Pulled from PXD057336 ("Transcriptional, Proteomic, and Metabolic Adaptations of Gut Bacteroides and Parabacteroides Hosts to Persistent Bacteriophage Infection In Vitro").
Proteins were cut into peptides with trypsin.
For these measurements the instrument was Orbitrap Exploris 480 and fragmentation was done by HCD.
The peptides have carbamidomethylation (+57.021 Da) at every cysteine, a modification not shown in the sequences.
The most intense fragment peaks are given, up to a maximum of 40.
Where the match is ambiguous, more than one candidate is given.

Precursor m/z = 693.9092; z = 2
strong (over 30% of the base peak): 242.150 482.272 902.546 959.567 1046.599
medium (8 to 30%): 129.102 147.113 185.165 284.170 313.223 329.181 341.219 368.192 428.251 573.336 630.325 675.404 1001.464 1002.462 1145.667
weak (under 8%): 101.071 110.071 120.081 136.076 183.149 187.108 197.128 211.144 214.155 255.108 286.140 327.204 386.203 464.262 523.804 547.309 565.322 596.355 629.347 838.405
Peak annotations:
m/z 147.113: y1
m/z 284.170: y2
m/z 482.272: y4
m/z 902.546: y8
m/z 959.567: y9
m/z 1046.599: y10
m/z 523.804: y10^2+
m/z 1145.667: y11
m/z 573.336: y11^2+
m/z 242.150: b3
m/z 341.219: b4
m/z 428.251: b5
m/z 129.102: y1-H2O
m/z 368.192: y3-NH3
m/z 464.262: y4-H2O
m/z 101.071: a2
m/z 214.155: a3
m/z 313.223: a4
m/z 183.149: internal-PI-CO
m/z 187.108: internal-VS
m/z 211.144: internal-PI
m/z 110.071: imm. H
Candidates, best first:
1. GAIVSGPIPLPTHK 0.99
Elemental formula: C64H107N17O17; Calculated mass: 1385.8031 Da; Intensity explained: 79%; Peptide ends: one end was not made by the enzyme; Stretches of unproven order: G1-I3, P7-L10, P11-T12